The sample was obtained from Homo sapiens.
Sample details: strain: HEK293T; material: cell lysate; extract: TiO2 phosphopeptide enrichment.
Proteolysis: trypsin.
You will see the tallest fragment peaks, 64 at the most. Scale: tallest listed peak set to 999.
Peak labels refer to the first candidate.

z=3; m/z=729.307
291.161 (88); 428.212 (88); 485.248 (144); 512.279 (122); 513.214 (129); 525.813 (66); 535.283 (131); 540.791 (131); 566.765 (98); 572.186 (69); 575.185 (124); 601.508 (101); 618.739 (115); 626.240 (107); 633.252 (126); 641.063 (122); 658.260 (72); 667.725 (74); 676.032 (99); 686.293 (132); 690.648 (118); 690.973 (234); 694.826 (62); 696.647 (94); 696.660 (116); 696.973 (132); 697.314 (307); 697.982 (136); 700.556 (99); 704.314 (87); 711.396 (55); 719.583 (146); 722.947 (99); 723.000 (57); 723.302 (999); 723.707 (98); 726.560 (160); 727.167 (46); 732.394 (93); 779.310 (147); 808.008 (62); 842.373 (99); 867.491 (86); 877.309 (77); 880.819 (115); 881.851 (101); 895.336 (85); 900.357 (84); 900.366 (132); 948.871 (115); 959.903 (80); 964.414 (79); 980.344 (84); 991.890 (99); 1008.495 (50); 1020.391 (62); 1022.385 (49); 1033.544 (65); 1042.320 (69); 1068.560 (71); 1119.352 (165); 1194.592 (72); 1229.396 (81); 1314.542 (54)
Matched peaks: 723.302: parent-H2O³⁺ | 779.310: y7 | 485.248: b8²⁺ | 686.293: y18³⁺ | 900.366: y16²⁺ | 881.851: b15-H2O²⁺ | 991.890: b17²⁺ | 696.647: parent-H3PO4³⁺ | 291.161: y3 | 704.314: b12²⁺ | 964.414: y17²⁺ | 877.309: y8-NH3 | 1194.592: b11-H3PO4 | 1068.560: b9 | 1020.391: b18²⁺
First choice: EEKPKIEDVGS[Phospho]DEEDDSGK
ID confidence: 0.98
Other possibilities: n/a
Modified residues: phosphorylation on S11
Elemental formula: C85H137N22O43P
Bond coverage: 9 of 18
Observed mass: 2184.899 Da
Order taken from the database: P4-D8, G10-D12, E13-D16